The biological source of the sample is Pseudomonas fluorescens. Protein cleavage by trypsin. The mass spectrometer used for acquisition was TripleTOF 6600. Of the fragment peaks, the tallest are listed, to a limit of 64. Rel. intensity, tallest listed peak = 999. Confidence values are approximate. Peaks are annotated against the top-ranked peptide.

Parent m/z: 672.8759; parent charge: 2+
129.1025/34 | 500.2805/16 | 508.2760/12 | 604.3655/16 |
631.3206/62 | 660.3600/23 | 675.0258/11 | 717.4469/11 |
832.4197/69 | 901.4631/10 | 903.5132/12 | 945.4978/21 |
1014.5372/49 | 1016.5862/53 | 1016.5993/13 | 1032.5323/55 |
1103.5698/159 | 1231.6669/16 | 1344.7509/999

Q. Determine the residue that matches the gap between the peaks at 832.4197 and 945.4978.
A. The separation is 113.0781, consistent with leucine or isoleucine (L/I) at residue mass 113.0841.

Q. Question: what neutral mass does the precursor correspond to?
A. Neutral mass = 2 × (m/z − 1.00728) = 1343.737 Da.

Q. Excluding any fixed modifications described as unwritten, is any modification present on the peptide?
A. No, nothing to report.

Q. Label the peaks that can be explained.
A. 660.3600 is y6; 832.4197 is y8 +GD; 945.4978 is y9 +L; 1032.5323 is y10 +S; 1103.5698 is y11 +A; 1231.6669 is y12 +K; 1014.5372 is y10-H2O; 1344.7509 is precursor

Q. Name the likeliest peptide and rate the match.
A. {"IKASLGDAVSEVR": "very high"}

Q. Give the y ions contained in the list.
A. y6, y8, y9, y10, y11 and y12.